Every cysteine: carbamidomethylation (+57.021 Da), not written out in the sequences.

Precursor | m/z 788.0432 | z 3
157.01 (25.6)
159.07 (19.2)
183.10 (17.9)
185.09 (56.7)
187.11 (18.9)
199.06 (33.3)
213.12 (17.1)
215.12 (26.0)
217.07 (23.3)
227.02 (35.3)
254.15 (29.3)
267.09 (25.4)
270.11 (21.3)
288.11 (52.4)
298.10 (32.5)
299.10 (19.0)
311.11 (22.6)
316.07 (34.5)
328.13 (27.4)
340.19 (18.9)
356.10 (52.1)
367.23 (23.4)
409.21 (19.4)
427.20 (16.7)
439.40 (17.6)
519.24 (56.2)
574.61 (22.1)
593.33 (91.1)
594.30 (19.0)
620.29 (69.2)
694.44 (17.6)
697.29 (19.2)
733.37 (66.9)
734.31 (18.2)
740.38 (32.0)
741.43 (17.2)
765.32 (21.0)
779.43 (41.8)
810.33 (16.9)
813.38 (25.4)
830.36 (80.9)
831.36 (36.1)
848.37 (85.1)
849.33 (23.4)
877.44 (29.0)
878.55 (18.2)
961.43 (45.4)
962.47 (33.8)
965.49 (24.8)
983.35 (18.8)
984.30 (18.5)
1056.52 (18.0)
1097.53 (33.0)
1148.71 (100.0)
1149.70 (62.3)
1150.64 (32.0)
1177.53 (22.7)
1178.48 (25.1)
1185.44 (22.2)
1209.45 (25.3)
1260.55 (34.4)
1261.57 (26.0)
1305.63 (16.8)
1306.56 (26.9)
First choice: K[Label:13C(6)15N(2)]PGMFFNPEESELDLTYGNR[Label:13C(6)15N(4)] (0.99)
Calculated mass: 2361.1066 Da | Mass error: +0.5 ppm | Intensity explained: 43% | Species: Homo sapiens | Observed mass: 2361.108 Da | Order not fixed by the main ion series: K1-N7, P8-E9, S11-E12
Peak assignments: 185.09: y1+ | 217.07: b2-NH3+ | 299.10: y2+ | 356.10: y3+ | 367.23: y6++ | 519.24: y4+ | 593.33: b10++ | 620.29: y5+ | 733.37: y6+ | 734.31: y6+ isotope | 813.38: b7-NH3+ | 830.36: b7+ | 831.36: b7+ isotope | 848.37: y7+ | 849.33: y7+ isotope | 961.43: y8+ | 962.47: y8+ isotope | 1056.52: b9+ | 1177.53: y10+ | 1185.44: b10+ | 1306.56: y11+

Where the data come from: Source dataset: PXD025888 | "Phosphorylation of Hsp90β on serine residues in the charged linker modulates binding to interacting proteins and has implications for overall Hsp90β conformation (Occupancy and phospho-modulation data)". This sample is of Homo sapiens origin. Spectra were acquired on Orbitrap Fusion. Fragments were measured at unit resolution, so match them within 0.5 m/z.